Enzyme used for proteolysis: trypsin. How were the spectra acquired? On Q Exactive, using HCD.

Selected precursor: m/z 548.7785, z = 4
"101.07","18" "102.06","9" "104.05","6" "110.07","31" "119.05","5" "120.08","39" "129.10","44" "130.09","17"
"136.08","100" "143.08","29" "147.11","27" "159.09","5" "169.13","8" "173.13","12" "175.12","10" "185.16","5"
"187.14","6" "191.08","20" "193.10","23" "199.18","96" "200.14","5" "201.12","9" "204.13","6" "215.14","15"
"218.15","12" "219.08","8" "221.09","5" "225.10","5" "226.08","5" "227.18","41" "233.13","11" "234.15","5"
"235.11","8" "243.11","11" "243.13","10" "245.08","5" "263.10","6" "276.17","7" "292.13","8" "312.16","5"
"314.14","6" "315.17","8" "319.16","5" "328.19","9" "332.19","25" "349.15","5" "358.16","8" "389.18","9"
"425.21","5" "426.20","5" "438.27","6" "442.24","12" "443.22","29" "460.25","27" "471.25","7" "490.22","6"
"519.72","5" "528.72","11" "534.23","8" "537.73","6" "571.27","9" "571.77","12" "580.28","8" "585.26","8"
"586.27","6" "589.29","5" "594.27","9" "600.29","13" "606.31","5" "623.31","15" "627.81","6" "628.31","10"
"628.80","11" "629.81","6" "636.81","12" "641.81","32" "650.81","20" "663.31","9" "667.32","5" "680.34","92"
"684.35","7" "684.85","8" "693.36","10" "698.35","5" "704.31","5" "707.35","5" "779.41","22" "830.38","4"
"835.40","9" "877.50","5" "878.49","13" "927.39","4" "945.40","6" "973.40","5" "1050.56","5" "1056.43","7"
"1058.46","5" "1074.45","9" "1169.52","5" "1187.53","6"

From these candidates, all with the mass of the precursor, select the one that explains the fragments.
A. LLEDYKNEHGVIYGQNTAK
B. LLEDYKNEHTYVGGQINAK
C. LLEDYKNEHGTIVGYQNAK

Best fit: C

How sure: very high, 99%
Annotation:
mz,ion
147.11,y1
218.15,y2
332.19,y3
460.25,y4
623.31,y5
312.16,y5++
680.34,y6
779.41,y7
1050.56,y10
227.18,b2
471.25,b4
571.77,b9++
600.29,b10++
650.81,b11++
707.35,b12++
129.10,y1-H2O
130.09,y1-NH3
200.14,y2-H2O
201.12,y2-NH3
315.17,y3-NH3
442.24,y4-H2O
443.22,y4-NH3
663.31,y6-NH3
641.81,b11-H2O++
698.35,b12-H2O++
199.18,a2
187.14,internal-TI-CO
193.10,internal-GY-CO
215.14,internal-TI
221.09,internal-GY
243.11,internal-QN
243.13,internal-LE
245.08,internal-ED
292.13,internal-YQ
314.14,internal-QNA
349.15,internal-GYQ
358.16,internal-LED
101.07,Imm-Q
102.06,Imm-E
110.07,Imm-H
136.08,Imm-Y